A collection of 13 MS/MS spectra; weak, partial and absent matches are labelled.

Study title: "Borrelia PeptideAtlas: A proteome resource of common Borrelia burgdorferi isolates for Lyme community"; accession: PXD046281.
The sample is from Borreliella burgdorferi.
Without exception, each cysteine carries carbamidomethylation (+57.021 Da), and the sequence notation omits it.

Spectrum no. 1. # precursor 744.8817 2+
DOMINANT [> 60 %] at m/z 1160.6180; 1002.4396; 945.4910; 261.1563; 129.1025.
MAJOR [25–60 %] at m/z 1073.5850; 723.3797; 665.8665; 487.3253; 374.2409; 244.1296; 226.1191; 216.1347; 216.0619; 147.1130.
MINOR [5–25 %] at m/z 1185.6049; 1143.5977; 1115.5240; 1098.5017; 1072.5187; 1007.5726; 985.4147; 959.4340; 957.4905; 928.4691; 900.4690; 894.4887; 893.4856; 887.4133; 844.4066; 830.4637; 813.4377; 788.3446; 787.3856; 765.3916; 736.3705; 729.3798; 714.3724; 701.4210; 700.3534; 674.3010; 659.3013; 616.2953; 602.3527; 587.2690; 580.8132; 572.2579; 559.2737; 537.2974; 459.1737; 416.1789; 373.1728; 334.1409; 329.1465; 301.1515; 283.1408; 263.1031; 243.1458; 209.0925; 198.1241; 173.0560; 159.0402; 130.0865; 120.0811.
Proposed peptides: unidentified
Neutral mass: 1487.749 Da

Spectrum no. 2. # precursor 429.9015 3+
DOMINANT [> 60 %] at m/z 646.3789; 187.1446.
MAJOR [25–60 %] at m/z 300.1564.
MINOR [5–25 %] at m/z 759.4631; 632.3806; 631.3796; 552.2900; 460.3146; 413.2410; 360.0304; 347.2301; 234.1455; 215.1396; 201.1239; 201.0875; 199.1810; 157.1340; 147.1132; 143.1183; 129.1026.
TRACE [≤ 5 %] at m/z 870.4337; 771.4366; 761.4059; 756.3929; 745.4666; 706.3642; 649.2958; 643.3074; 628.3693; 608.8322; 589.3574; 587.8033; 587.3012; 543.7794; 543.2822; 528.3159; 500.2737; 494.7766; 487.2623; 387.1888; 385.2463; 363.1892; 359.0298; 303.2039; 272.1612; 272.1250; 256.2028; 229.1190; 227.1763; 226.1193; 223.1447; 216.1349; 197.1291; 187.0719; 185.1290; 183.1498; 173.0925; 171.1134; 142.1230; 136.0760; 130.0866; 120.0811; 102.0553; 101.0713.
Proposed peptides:
  N(deam)LAAN(deam)GREILSK: confident
Molecular formula: C54H94N16O20 | Theoretical neutral mass: 1286.6830 Da | Precursor error: -0.3 ppm | Neutral mass: 1286.683 Da
Peak assignments:
m/z 102.06: imm(E)
m/z 129.10: y1-H2O
m/z 130.09: y1-NH3
m/z 147.11: y1
m/z 201.12: a2
m/z 216.13: y2-H2O
m/z 229.12: b2
m/z 234.15: y2
m/z 272.16: a3
m/z 300.16: b3
m/z 347.23: y3
m/z 460.31: y4
m/z 494.78: y9(2+)
m/z 589.36: y5
m/z 745.47: y6

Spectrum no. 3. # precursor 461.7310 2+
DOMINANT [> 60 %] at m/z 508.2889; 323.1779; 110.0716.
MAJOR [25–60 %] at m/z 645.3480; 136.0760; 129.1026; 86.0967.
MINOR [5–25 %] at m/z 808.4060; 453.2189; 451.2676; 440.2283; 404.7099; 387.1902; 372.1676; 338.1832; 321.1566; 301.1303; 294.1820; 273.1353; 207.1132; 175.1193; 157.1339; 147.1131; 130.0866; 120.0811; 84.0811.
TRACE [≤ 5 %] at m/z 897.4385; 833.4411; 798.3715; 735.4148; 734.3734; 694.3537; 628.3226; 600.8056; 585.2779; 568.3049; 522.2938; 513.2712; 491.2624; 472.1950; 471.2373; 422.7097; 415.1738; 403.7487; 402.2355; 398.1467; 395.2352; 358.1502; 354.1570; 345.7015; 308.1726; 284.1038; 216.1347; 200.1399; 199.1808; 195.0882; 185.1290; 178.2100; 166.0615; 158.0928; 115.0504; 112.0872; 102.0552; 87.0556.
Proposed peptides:
  (ac)-AYHGLYR as its M+1 isotope: probable
Molecular formula: C43H60N12O11 | Theoretical neutral mass: 920.4505 Da | Neutral mass: 921.447 Da (M+1 peak)
Peak assignments:
m/z 86.10: imm(L/I)
m/z 110.07: imm(H)
m/z 112.09: imm(R-NH3)
m/z 136.08: imm(Y)
m/z 158.09: y1-NH3
m/z 175.12: y1
m/z 195.09: internal-HG
m/z 273.14: internal-YH-CO
m/z 301.13: internal-YH
m/z 308.17: internal-HGL
m/z 321.16: y2-NH3
m/z 323.18: y5(2+)
m/z 338.18: y2
m/z 358.15: internal-YHG
m/z 404.71: y6(2+)
m/z 451.27: y3
m/z 471.24: internal-YHGL
m/z 491.26: y4-NH3
m/z 508.29: y4
m/z 628.32: y5-NH3
m/z 645.35: y5
m/z 808.41: y6

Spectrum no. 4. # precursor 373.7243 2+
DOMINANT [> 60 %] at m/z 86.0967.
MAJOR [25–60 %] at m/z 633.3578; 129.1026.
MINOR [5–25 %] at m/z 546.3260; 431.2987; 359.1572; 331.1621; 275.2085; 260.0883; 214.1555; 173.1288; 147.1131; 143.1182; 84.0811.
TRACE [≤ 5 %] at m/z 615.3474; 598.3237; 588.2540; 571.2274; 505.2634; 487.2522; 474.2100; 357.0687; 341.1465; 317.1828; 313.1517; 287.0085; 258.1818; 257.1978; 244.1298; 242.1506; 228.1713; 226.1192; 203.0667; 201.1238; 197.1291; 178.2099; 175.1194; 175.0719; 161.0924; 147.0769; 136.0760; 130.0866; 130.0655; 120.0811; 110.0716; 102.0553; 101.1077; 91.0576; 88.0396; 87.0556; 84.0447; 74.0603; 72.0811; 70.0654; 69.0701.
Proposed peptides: unknown
Neutral mass: 745.434 Da

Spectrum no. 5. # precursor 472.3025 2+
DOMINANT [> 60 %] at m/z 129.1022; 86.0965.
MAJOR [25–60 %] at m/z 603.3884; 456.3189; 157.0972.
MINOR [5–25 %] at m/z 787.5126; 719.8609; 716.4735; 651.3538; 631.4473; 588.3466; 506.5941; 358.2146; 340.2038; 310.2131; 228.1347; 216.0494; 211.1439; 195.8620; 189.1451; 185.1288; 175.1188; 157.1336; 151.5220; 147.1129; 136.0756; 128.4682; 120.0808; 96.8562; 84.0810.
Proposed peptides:
  (ac)-IAIFPLVK as its M+1 isotope: probable
Molecular formula: C48H79N9O10 | Theoretical neutral mass: 941.5950 Da | Neutral mass: 942.590 Da (M+1 peak)
Peak assignments:
m/z 84.08: imm(K-NH3)
m/z 86.10: imm(L/I)
m/z 120.08: imm(F)
m/z 129.10: y1-H2O
m/z 147.11: y1
m/z 310.21: internal-PLV
m/z 358.21: internal-IFP
m/z 456.32: y4
m/z 603.39: y5
m/z 716.47: y6
m/z 787.51: y7

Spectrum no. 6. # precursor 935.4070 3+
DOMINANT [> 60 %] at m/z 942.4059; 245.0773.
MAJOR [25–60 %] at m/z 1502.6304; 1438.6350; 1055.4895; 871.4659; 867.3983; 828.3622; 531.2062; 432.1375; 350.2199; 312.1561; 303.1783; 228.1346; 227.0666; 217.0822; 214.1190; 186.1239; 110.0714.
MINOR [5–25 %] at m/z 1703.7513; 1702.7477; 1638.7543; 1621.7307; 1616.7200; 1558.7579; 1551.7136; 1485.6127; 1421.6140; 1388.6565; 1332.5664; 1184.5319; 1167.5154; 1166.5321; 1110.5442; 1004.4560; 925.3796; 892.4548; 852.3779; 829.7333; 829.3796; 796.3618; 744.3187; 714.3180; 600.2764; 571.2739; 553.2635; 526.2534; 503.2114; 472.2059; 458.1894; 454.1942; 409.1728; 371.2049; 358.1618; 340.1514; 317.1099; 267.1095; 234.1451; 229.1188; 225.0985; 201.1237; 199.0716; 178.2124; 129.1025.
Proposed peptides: not identified
Neutral mass: 2803.199 Da

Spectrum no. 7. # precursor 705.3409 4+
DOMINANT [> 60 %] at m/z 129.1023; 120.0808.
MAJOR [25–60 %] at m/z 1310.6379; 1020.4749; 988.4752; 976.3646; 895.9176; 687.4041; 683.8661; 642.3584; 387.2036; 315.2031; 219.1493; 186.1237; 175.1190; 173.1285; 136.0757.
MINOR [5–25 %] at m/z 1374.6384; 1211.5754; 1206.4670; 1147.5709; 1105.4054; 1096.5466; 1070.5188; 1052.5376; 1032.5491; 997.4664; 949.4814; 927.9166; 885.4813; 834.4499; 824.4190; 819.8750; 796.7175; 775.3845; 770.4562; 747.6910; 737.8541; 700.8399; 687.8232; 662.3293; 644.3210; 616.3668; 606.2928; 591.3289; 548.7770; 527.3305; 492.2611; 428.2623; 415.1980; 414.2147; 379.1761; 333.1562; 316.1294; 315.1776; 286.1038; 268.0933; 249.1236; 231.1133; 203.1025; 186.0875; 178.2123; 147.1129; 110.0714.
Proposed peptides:
  QGFVFTVGKSETYYDFDKDVIGM(ox)R: confident
Molecular formula: C128H188N30O40S | Theoretical neutral mass: 2817.3320 Da | Precursor error: +0.9 ppm | Neutral mass: 2817.334 Da
Peak assignments:
m/z 120.08: imm(F)
m/z 136.08: imm(Y)
m/z 175.12: y1
m/z 186.09: b2
m/z 315.18: y3-CH4SO
m/z 316.13: b3-NH3
m/z 333.16: b3
m/z 379.18: y3
m/z 414.21: b4-H2O
m/z 415.20: b4-NH3
m/z 428.26: y4-CH4SO
m/z 492.26: y4
m/z 527.33: y5-CH4SO
m/z 548.78: y9(2+)
m/z 591.33: y5
m/z 606.29: y10(2+)
m/z 642.36: y6-CH4SO
m/z 662.33: b6-H2O
m/z 687.82: y11(2+)
m/z 700.84: prec-H2O(4+)
m/z 770.46: y7-CH4SO
m/z 819.88: y13(2+)
m/z 834.45: y7
m/z 885.48: y8-CH4SO
m/z 895.92: y15-CH4SO(2+)
m/z 927.92: y15(2+)
m/z 949.48: y8
m/z 988.48: y17-CH4SO(2+)
m/z 1020.47: y17(2+)
m/z 1032.55: y9-CH4SO
m/z 1096.55: y9
m/z 1147.57: y10-CH4SO
m/z 1211.58: y10
m/z 1310.64: y11-CH4SO
m/z 1374.64: y11

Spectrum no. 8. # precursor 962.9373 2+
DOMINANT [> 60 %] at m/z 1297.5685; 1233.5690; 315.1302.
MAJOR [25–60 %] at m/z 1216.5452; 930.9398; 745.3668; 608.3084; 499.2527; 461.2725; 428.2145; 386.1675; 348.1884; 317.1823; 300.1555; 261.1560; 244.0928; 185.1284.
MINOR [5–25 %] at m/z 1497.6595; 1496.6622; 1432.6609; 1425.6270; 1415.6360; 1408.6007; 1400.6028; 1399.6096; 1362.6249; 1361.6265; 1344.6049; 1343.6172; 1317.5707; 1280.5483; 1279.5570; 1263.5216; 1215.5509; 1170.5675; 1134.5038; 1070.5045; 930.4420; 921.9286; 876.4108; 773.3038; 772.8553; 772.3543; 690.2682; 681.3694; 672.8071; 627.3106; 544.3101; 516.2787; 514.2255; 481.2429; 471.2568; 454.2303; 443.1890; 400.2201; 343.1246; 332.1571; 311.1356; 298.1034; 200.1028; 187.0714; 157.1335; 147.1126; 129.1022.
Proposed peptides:
  IADQAQYNQM(ox)HM(ox)LSNK as its M+1 isotope: confident
Molecular formula: C79H126N24O28S2 | Theoretical neutral mass: 1922.8615 Da | Neutral mass: 1923.860 Da (M+1 peak)
Peak assignments:
m/z 129.10: y1-H2O
m/z 147.11: y1
m/z 157.13: a2
m/z 185.13: b2
m/z 261.16: y2
m/z 300.16: b3
m/z 315.13: internal-ADQ
m/z 348.19: y3
m/z 386.17: internal-ADQA
m/z 400.22: a4
m/z 428.21: b4
m/z 443.19: internal-DQAQ
m/z 461.27: y4
m/z 471.26: a5
m/z 481.24: b5-H2O
m/z 499.25: b5
m/z 544.31: y5-CH4SO
m/z 608.31: y5
m/z 627.31: b6
m/z 681.37: y6-CH4SO
m/z 745.37: y6
m/z 930.44: prec-CH4SO(2+)
m/z 930.94: prec-CH4SO(2+) iso1
m/z 1070.50: y9-CH4SO
m/z 1134.50: y9
m/z 1233.57: y10-CH4SO
m/z 1279.56: y10-H2O
m/z 1280.55: y10-NH3
m/z 1297.57: y10
m/z 1361.63: y11-CH4SO
m/z 1362.62: y11-CH4SO iso1
m/z 1399.61: b12-CH4SO
m/z 1400.60: b12-CH4SO iso1
m/z 1408.60: y11-NH3
m/z 1425.63: y11
m/z 1432.66: y12-CH4SO
m/z 1496.66: y12
m/z 1497.66: y12 iso1

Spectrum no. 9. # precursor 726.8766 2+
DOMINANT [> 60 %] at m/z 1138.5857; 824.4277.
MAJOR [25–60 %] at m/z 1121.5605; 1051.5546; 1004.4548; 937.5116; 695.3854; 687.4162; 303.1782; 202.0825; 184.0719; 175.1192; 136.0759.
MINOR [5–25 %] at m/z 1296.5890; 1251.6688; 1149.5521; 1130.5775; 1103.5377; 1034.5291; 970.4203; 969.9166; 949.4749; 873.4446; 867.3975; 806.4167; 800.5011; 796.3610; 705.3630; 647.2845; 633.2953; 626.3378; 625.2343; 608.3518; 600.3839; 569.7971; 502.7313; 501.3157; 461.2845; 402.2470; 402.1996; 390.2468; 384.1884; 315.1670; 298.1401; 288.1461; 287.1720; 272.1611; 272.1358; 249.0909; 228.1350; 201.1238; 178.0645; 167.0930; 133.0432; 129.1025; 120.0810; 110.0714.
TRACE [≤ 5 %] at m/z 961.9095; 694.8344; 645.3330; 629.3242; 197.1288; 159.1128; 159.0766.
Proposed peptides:
  (ac)-SALSNLESFASKR as its M+1 isotope: confident
Molecular formula: C62H102N18O22 | Theoretical neutral mass: 1450.7416 Da | Neutral mass: 1451.739 Da (M+1 peak)
Peak assignments:
m/z 120.08: imm(F)
m/z 159.08: internal-AS
m/z 175.12: y1
m/z 184.07: internal-SN-H2O
m/z 201.12: internal-LS
m/z 202.08: internal-SN
m/z 228.14: internal-NL
m/z 272.16: internal-ALS
m/z 287.17: internal-ASK
m/z 315.17: internal-LSN
m/z 390.25: y3
m/z 461.28: y4
m/z 569.80: y10(2+)
m/z 608.35: y5
m/z 626.34: y11(2+)
m/z 695.39: y6
m/z 806.42: y7-H2O
m/z 824.43: y7
m/z 937.51: y8
m/z 1034.53: y9-NH3
m/z 1051.55: y9
m/z 1121.56: y10-NH3
m/z 1138.59: y10
m/z 1149.55: b11
m/z 1251.67: y11

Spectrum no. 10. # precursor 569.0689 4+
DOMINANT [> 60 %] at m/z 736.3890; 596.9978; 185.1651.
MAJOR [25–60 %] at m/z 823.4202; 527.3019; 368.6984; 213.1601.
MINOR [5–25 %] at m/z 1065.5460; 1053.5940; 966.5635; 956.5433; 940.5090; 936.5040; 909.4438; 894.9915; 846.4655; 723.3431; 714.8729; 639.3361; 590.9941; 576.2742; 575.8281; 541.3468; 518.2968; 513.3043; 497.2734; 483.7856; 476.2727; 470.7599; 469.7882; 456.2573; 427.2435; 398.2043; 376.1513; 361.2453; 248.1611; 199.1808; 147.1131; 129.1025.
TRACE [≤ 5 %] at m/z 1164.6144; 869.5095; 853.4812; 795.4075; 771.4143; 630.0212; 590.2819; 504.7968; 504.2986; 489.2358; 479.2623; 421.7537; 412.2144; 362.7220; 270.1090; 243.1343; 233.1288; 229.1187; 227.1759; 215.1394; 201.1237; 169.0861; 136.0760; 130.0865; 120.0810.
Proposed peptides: no reliable match
Neutral mass: 2272.246 Da

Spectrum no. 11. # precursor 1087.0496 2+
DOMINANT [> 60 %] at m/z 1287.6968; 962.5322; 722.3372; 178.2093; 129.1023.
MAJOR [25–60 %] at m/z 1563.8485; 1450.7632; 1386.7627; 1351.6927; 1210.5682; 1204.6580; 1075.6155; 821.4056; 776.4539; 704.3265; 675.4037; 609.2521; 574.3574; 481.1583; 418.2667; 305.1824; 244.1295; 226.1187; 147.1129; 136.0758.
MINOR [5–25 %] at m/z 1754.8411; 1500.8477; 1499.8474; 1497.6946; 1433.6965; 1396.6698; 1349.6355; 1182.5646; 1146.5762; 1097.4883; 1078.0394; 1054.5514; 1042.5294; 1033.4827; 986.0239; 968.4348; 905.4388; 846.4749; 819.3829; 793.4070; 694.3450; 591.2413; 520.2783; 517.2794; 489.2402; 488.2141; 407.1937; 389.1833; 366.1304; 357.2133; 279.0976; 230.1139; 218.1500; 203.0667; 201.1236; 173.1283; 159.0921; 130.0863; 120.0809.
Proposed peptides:
  SDYDKLVM(ox)EIWTTGVISAK as its M+1 isotope: confident
Molecular formula: C97H154N22O32S | Theoretical neutral mass: 2171.0820 Da | Neutral mass: 2172.085 Da (M+1 peak)
Peak assignments:
m/z 129.10: y1-H2O
m/z 130.09: y1-NH3
m/z 136.08: imm(Y)
m/z 147.11: y1
m/z 159.09: imm(W)
m/z 201.12: y2-NH3
m/z 203.07: b2
m/z 218.15: y2
m/z 244.13: internal-DK
m/z 279.10: internal-DY
m/z 305.18: y3
m/z 357.21: internal-DKL
m/z 366.13: b3
m/z 389.18: internal-WTT
m/z 407.19: internal-YDK
m/z 418.27: y4
m/z 481.16: b4
m/z 489.24: internal-LVM(ox)E
m/z 520.28: internal-YDKL
m/z 574.36: y6
m/z 591.24: b5-H2O
m/z 609.25: b5
m/z 675.40: y7
m/z 694.35: a6
m/z 704.33: b6-H2O
m/z 722.34: b6
m/z 776.45: y8
m/z 793.41: a7
m/z 819.38: b14-H2O(2+)
m/z 821.41: b7
m/z 846.47: y15(2+)
m/z 962.53: y9
m/z 968.43: b8
m/z 1033.48: b9-CH4SO
m/z 1054.55: prec-CH4SO(2+)
m/z 1075.62: y10
m/z 1078.04: prec-NH3(2+)
m/z 1097.49: b9
m/z 1146.58: b10-CH4SO
m/z 1182.56: a10
m/z 1204.66: y11
m/z 1210.57: b10
m/z 1287.70: y12-CH4SO
m/z 1351.69: y12
m/z 1386.76: y13-CH4SO
m/z 1433.70: b12-CH4SO
m/z 1450.76: y13
m/z 1497.69: b12
m/z 1499.85: y14-CH4SO
m/z 1500.85: y14-CH4SO iso1
m/z 1563.85: y14
m/z 1754.84: b15

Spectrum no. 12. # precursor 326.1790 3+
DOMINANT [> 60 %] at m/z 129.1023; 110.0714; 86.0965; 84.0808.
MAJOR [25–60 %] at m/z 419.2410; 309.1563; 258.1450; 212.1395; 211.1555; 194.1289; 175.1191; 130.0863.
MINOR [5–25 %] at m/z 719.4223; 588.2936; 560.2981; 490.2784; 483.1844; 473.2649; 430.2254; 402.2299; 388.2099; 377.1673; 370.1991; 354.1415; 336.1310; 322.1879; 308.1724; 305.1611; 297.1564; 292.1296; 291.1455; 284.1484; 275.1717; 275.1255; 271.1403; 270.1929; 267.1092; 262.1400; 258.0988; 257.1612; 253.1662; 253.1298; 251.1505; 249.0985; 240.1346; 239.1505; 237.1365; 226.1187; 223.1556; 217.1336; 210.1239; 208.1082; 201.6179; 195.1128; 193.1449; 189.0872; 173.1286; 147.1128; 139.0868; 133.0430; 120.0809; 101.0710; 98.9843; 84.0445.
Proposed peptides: unknown
Neutral mass: 975.515 Da

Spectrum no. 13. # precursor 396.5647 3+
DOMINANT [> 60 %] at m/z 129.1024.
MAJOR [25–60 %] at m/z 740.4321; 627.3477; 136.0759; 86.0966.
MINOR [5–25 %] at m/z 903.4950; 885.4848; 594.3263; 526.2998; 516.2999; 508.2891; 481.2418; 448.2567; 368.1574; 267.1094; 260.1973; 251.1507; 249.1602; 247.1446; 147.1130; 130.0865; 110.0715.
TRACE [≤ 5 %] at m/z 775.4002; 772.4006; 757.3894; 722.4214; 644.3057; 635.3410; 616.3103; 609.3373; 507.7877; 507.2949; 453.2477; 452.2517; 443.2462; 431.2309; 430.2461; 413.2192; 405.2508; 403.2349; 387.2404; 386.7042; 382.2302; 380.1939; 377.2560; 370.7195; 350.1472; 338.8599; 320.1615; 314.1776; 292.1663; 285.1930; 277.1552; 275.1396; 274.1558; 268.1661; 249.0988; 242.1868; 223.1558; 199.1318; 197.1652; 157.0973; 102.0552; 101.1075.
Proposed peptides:
  (ac)-IKYLTEHLK as its M+1 isotope: probable
Molecular formula: C56H91N13O15 | Theoretical neutral mass: 1185.6758 Da | Neutral mass: 1186.672 Da (M+1 peak)
Peak assignments:
m/z 86.10: imm(L/I)
m/z 101.11: imm(K)
m/z 102.06: imm(E)
m/z 110.07: imm(H)
m/z 129.10: y1-H2O
m/z 130.09: y1-NH3
m/z 136.08: imm(Y)
m/z 147.11: y1
m/z 199.13: y3(2+)
m/z 223.16: internal-HL-CO
m/z 242.19: y2-H2O
m/z 249.10: internal-EH-H2O
m/z 249.16: internal-YL-CO
m/z 251.15: internal-HL
m/z 260.20: y2
m/z 267.11: internal-EH
m/z 277.16: internal-YL
m/z 292.17: internal-KY
m/z 314.18: y5(2+)
m/z 350.15: internal-TEH-H2O
m/z 368.16: internal-TEH
m/z 370.72: y6(2+)
m/z 380.19: internal-EHL
m/z 405.25: internal-KYL
m/z 443.25: y7-H2O(2+)
m/z 452.25: y7(2+)
m/z 481.24: internal-LTEH
m/z 507.29: y8-H2O(2+)
m/z 507.79: y8-NH3(2+)
m/z 508.29: y4-H2O
m/z 516.30: y8(2+)
m/z 526.30: y4
m/z 609.34: y5-H2O
m/z 627.35: y5
m/z 722.42: y6-H2O
m/z 740.43: y6
m/z 885.48: y7-H2O
m/z 903.50: y7